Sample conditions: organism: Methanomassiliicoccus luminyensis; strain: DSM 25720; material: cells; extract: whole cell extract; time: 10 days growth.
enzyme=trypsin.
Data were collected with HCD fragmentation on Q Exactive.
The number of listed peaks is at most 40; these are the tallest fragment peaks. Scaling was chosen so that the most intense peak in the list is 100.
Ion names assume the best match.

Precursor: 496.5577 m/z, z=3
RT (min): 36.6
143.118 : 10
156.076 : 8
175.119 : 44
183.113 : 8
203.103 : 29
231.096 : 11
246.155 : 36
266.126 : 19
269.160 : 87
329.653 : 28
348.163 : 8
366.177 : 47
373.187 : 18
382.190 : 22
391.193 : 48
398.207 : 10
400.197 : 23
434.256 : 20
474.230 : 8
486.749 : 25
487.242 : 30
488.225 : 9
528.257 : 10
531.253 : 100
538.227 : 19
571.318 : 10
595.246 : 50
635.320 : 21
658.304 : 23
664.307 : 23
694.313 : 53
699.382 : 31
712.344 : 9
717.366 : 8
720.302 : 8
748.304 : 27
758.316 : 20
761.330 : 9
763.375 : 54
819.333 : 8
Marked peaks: 175.119 (y1 +R), 391.193 (y3 +SE), 538.227 (y4 +M(+15.99)), 595.246 (y5 +G), 758.316 (y6 +Y), 400.197 (b3 +YVH), 528.257 (b4 +Q), 373.187 (y3-18), 474.230 (y4-64), 531.253 (y5-64), 694.313 (y6-64), 382.190 (b3-18), 712.344 (b6-18)
Putative IDs:
#1 YVHQTTYGM(+15.99)SER	0.99
Monoisotopic mass: 1486.6511 Da
Error: +0.1 ppm
Matched intensity: 41%
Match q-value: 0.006
Order taken from the database: Y1-H3, S10-E11